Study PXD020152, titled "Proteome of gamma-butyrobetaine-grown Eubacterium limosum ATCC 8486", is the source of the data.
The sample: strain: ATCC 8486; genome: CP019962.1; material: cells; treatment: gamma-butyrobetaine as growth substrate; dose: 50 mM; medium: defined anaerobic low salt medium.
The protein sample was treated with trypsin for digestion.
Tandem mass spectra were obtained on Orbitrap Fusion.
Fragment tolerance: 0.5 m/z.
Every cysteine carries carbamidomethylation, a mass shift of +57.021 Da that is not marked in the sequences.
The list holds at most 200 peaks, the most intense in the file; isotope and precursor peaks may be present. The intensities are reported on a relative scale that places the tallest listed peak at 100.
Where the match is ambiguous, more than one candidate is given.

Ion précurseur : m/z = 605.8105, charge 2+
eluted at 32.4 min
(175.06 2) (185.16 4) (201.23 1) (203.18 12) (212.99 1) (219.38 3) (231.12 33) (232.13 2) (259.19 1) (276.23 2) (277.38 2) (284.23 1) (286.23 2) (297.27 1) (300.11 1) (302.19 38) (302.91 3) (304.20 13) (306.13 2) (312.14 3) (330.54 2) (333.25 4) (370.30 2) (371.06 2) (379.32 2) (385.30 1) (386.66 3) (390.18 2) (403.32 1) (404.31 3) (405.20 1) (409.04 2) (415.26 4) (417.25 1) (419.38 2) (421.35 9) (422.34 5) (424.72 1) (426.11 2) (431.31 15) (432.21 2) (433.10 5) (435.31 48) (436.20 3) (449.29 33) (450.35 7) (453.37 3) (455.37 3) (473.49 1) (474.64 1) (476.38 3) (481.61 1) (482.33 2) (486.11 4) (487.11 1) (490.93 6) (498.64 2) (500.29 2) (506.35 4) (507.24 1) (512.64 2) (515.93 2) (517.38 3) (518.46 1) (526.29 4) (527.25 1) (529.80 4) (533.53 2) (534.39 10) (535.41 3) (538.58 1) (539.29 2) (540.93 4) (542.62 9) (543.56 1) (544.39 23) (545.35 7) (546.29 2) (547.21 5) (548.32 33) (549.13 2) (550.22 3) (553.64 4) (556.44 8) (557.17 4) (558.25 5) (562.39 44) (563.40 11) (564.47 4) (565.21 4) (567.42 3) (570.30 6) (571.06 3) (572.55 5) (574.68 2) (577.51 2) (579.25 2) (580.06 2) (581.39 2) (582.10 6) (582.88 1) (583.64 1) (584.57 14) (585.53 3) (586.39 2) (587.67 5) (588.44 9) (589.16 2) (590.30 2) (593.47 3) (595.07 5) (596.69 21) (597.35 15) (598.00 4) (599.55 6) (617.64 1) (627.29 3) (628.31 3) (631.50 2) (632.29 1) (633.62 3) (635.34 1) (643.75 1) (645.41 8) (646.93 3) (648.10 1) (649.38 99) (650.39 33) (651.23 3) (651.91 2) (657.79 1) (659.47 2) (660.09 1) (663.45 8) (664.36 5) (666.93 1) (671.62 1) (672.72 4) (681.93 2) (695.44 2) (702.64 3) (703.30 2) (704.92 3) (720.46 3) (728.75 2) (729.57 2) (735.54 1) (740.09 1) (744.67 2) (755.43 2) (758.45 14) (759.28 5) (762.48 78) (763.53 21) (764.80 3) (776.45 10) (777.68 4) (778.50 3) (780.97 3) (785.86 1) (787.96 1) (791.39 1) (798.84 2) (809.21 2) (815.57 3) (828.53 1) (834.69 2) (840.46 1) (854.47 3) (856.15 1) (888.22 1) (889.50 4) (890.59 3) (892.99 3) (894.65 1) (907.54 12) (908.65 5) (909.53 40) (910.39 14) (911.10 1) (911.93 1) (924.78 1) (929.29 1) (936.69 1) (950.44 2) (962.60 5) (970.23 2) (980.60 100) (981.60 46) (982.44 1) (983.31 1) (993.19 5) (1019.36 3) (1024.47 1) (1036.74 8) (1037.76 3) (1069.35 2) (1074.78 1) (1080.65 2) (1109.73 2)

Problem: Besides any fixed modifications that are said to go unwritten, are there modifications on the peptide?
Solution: No, none to report.

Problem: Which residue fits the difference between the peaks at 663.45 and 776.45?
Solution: The residue matching the gap of 113.00 is leucine or isoleucine (L/I), residue mass 113.08.

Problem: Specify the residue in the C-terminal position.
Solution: Arginine (R)

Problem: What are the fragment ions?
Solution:
304.20: y2+
435.31: y3+
548.32: y4+
649.38: y5+
762.48: y6+
909.53: y7+
980.60: y8+
231.12: b2+
302.19: b3+
449.29: b4+
562.39: b5+
663.45: b6+
776.45: b7+
907.54: b8+
962.60: y8-H2O+
431.31: b4-H2O+
544.39: b5-H2O+
645.41: b6-H2O+
758.45: b7-H2O+
889.50: b8-H2O+
203.18: a2+
421.35: a4+
534.39: a5+
596.69: prec-H2O++
432.21: b4-H2O+ isotope
436.20: y3+ isotope
450.35: b4+ isotope
545.35: b5-H2O+ isotope
549.13: y4+ isotope
563.40: b5+ isotope
650.39: y5+ isotope
759.28: b7-H2O+ isotope
763.53: y6+ isotope
890.59: b8-H2O+ isotope
908.65: b8+ isotope
910.39: y7+ isotope
981.60: y8+ isotope

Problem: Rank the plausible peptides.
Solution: TEAFITLMER (prob. 99%)

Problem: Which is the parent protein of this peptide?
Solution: Tryptophan synthase alpha chain (trpA, A0AAC9W483), residues 30 to 39.

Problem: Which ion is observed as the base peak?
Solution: m/z: 980.60 | Ion: y8+ | Description: the last 8 residues (AFITLMER), charge 1+